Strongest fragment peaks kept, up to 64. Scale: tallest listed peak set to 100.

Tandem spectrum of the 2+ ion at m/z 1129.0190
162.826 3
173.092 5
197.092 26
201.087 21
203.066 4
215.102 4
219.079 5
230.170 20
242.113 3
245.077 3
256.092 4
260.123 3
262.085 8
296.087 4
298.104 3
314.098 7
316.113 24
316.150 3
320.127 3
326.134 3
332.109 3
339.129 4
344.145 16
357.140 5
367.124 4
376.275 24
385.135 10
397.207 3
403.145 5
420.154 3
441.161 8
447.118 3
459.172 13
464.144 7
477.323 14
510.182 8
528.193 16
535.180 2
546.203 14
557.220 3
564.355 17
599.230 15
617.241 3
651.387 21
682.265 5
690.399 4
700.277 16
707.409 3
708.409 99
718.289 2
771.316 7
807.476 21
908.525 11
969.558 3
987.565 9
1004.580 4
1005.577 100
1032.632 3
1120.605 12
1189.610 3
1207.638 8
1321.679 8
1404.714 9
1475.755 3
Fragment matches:
y(1) +K(tmt) 376.275
y(2) +T 477.323
y(3) +S 564.355
y(4) +S 651.387
y(5) +G 708.409
y(6) +V 807.476
y(7) +T 908.525
y(8) +P 1005.577
y(9) +D 1120.605
y(10) +S 1207.638
y(11) +N 1321.679
b(2) +(ac)-TA 215.102
b(3) +E 344.145
b(4) +D 459.172
b(5) +S 546.203
b(6) +A 617.241
b(7) +T 718.289
y(5)-H2O 690.399
y(8)-H2O 987.565
y(12)-CH4SO 1404.714
y(13)-CH4SO 1475.755
b(2)-H2O 197.092
b(3)-H2O 326.134
b(4)-H2O 441.161
b(5)-H2O 528.193
b(6)-H2O 599.230
b(7)-H2O 700.277
b(8)-H2O 771.316
a(3) 316.150
internal AT 173.092
internal AE 201.087
internal DS 203.066
internal AM(ox) 219.079
internal SAT-H2O 242.113
internal ED 245.077
internal SAT 260.123
internal M(ox)N 262.085
internal AED-H2O 298.104
internal EDS-H2O 314.098
internal AED 316.113
internal TAM(ox) 320.127
internal EDS 332.109
internal AEDS 403.145
internal AM(ox)NS 420.154
internal M(ox)NSD 464.144
cleaved tag 230.170
Likeliest peptide: (ac)-TAEDSATAM(ox)NSDPTVGSSTK(tmt), 0.99
PTMs: acetylation on the N-terminus, oxidation on M9 and a TMT 6/10/11-plex tag on K20; Elemental formula: C87[13C]4H150N23[15N]O40S; Calculated mass: 2256.0266 Da; Error: -1.4 ppm; Bond coverage: 17 of 19; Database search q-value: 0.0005; Protein's organism: Mus musculus

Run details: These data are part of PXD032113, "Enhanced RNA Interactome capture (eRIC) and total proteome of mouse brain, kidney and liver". The sample material stems from Mus musculus. Sample conditions: strain: C57BL/6J; genotype: wild type. The protease here was trypsin. Mass spectrometer: Orbitrap Fusion Lumos.